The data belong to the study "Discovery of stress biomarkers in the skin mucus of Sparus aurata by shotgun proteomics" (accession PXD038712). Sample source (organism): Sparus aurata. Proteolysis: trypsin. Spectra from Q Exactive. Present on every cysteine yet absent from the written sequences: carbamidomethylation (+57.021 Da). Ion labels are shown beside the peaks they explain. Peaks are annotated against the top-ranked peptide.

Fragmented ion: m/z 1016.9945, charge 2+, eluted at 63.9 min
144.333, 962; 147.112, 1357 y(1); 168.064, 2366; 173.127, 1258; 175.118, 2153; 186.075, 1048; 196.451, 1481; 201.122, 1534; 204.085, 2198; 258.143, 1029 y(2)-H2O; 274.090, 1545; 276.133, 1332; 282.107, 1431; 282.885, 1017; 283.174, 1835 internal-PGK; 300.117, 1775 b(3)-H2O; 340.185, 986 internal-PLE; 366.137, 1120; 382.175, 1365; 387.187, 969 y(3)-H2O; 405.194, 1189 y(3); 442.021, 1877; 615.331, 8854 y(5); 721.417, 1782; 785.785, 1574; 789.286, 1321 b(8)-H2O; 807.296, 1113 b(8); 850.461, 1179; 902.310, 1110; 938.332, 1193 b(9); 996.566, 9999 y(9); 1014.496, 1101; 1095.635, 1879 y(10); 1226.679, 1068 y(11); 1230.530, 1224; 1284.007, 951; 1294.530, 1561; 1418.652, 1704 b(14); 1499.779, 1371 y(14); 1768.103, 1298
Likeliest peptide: DTTESGSEMVPGKVPLEEK (confidence 90%)
PTMs: none | Elemental formula: C85H141N21O34S | Precursor error: +3.6 ppm | Bond coverage: 7 of 18 | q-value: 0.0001 | Stretches of unproven order: D1-S5, G6-E8, P11-V14, P15-L16